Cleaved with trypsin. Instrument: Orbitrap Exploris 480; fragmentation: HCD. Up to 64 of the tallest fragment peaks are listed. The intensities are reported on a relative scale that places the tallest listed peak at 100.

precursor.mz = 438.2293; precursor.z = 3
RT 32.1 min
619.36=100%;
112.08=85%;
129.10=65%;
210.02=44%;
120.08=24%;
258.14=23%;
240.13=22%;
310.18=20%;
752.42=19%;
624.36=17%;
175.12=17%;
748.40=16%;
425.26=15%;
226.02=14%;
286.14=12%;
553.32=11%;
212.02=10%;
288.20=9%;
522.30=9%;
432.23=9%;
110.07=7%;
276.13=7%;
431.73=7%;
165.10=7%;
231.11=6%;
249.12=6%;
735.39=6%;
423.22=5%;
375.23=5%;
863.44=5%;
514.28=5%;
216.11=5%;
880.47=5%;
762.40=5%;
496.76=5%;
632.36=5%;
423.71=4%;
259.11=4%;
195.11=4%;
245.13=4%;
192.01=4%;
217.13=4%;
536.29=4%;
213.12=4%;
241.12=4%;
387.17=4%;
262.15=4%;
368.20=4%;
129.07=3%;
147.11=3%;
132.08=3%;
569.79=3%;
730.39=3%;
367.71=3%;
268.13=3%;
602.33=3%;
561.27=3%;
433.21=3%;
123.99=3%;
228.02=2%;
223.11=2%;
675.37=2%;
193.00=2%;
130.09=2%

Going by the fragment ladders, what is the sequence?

The precursor ion at m/z 438.2293 carries charge 3+, so its neutral mass is 1311.666 Da.

y series, read from the C-terminus, beginning at water plus a proton (19.018):
y1 175.12: +156.10 = R
y2 288.20: +113.08 = L/I
y3 425.26: +137.06 = H
y4 553.32: +128.06 = Q
y5 624.36: +71.04 = A
y6 752.42: +128.06 = Q
y7 880.47: +128.05 = Q
Going from the last y ion to the whole peptide (MH+): 432.20 = a gap that this step does not resolve

Together the steps give (432.20 Da)QQAQHLR, with each open stretch written as its mass. Each L may be isoleucine.

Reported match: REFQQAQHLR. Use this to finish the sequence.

REF accounts for the 432.20 gap (calc. 432.212).
Its calculated mass is 1311.680 Da, and the precursor gives 1311.666.

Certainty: probable
Fragment annotation: immonium F at 120.08, y6 at 752.42, y5 at 624.36, y1 at 175.12, y3 at 425.26, y4 at 553.32, y2 at 288.20, precursor-H2O^3+ at 432.23, immonium H at 110.07, y6-NH3 at 735.39, y7-NH3 at 863.44, y8^2+ at 514.28, y7 at 880.47, y4-NH3 at 536.29, y6-NH3^2+ at 368.20, b9^2+ at 569.79